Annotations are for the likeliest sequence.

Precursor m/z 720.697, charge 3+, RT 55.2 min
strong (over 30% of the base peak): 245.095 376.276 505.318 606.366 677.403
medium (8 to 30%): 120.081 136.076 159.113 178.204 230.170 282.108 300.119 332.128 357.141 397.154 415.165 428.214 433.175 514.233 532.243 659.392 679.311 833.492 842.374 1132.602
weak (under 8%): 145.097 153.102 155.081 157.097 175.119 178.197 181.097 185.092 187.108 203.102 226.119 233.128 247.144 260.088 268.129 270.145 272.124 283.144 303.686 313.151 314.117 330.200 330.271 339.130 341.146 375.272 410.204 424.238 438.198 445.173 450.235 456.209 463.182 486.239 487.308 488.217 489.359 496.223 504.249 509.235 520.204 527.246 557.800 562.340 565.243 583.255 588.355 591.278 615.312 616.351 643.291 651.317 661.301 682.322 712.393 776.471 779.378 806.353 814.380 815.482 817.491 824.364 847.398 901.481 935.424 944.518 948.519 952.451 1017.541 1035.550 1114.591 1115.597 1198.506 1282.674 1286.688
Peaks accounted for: 376.276 -> y1, 505.318 -> y2, 606.366 -> y3, 303.686 -> y3++, 677.403 -> y4, 776.471 -> y5, 833.492 -> y6, 948.519 -> y7, 1035.550 -> y8, 1132.602 -> y9, 187.108 -> b2, 487.308 -> y2-H2O, 588.355 -> y3-H2O, 659.392 -> y4-H2O, 330.200 -> y4-H2O++, 815.482 -> y6-H2O, 1017.541 -> y8-H2O, 1114.591 -> y9-H2O, 557.800 -> y9-H2O++, 847.398 -> b8-H2O, 159.113 -> a2, 157.097 -> GV internal, 185.092 -> PS internal, 245.095 -> PM(+15.99) internal, 247.144 -> VF internal, 260.088 -> SDG internal, 272.124 -> DGV internal, 282.108 -> PSD-H2O internal, 300.119 -> PSD internal, 314.117 -> PM(+15.99)S-H2O internal, 332.128 -> PM(+15.99)S internal, 357.141 -> PSDG internal, 410.204 -> VFY internal, 433.175 -> PM(+15.99)ST internal, 456.209 -> PSDGV internal, 463.182 -> YPSD internal, 527.246 -> PSDGVA internal, 532.243 -> PM(+15.99)STV internal, 679.311 -> PM(+15.99)STVF internal, 120.081 -> Imm-F, 136.076 -> Imm-Y, 230.170 -> whole tag, 1115.597 -> y9-H2O isotope
Best match: SVPM(+15.99)STVFYPSDGVATEK(+229.16) [good, 90%]
Modifications: oxidation on M4 and a TMT 6/10/11-plex tag on K18; Explained intensity: 71%; Backbone bonds with an ion: 10 of 17; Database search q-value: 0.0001; Taxon: Mus musculus; Neutral mass: 2159.069 Da

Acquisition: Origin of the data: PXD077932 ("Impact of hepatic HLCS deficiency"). Biological source: Mus musculus. Sample conditions: run type: fraction series; material: liver; genotype: Hlcs floxed; time: 24 h fasted; tmt mix: eGFP-injected control and iCre-injected Hlcs liver knockout; fraction: 15. Digestion: trypsin. Data were collected with HCD fragmentation on Orbitrap Fusion Lumos.